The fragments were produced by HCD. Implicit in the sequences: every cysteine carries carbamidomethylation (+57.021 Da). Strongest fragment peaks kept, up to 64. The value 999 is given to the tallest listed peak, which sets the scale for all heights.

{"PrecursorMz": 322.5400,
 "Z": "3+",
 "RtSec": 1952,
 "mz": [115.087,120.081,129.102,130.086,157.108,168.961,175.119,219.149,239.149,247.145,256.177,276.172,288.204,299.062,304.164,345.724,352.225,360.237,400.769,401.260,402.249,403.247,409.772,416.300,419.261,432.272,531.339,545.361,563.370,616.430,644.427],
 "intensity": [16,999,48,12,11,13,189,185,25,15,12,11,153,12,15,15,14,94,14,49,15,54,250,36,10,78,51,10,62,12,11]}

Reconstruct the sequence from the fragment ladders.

For precursor m/z 322.5400 and charge 3+: neutral mass 964.598 Da.

y fragments, read from the C-terminus, starting with one water and one proton (19.018):
y1 175.119: +156.101 = R
y2 288.204: +113.085 = L/I
y3 416.300: +128.096 = K
y4 563.370: +147.070 = F
Subtract the last y ion from the whole peptide (MH+): 402.24 = a stretch of undetermined residues

The b series is read from the N-terminus and starts from a proton (1.007):
b2 247.145: +246.138 = a gap consistent with F + V
b3 403.247: +156.102 = R

These singly charged ions give only part of the sequence: [gap 246.138]RFKLR. Each L may be isoleucine.

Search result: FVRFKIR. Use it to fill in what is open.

The gap of 246.138 is FV, calculated 246.137.
Total: 964.597 Da calculated, 964.598 Da from the precursor.

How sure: high, 99%
Marked peaks: 120.081 = immonium F, 157.108 = y1-H2O, 175.119 = y1, 219.149 = a2, 247.145 = b2, 256.177 = internal VR, 276.172 = internal FK, 288.204 = y2, 360.237 = y5^2, 401.260 = y6-NH3^2, 403.247 = b3, 409.772 = y6^2, 416.300 = y3, 432.272 = internal RFK, 531.339 = internal VRFK, 545.361 = y4-H2O, 563.370 = y4